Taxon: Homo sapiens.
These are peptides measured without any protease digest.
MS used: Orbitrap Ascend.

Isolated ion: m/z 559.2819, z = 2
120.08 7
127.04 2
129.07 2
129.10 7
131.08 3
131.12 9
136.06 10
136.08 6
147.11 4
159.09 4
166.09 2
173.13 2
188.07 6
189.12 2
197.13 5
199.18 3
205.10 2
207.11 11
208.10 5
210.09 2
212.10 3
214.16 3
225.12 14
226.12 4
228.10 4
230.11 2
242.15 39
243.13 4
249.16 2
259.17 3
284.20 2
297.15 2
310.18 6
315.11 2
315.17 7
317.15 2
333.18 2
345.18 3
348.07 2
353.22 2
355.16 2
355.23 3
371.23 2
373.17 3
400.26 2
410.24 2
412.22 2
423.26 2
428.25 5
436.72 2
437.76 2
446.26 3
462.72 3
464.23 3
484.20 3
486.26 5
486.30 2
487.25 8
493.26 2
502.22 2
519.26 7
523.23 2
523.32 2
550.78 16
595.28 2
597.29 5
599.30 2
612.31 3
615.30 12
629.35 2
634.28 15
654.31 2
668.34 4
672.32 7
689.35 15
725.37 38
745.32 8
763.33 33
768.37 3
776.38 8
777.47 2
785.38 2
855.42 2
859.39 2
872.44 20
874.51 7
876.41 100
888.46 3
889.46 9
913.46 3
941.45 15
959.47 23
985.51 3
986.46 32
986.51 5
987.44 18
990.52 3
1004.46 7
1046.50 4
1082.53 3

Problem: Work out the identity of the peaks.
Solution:
mz,ion
205.10,y1 +W
519.26,y4 +KEG
634.28,y5 +D
763.33,y6 +E
876.41,y7 +I
1004.46,y8 +Q
242.15,b2 +IQ
355.23,b3 +I
599.30,b5 +ED
913.46,b8 +KEG
745.32,y6-H2O
859.39,y7-NH3
986.46,y8-H2O
987.44,y8-NH3
225.12,b2-NH3
214.16,a2
243.13,internal IE
297.15,internal KEG-H2O
315.17,internal KEG
355.16,internal EDK-H2O
373.17,internal EDK
486.26,internal IEDK
502.22,internal EDKE
159.09,immonium W

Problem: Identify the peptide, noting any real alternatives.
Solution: IQIEDKEGW
Estimated probability: 99%

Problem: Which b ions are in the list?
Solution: b2, b3, b5 and b8.

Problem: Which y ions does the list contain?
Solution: y1, y4, y5, y6, y7 and y8.

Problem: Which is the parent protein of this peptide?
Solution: SH3 and PX domain-containing protein 2B (SH3PXD2B, A1X283), residues 408 to 416.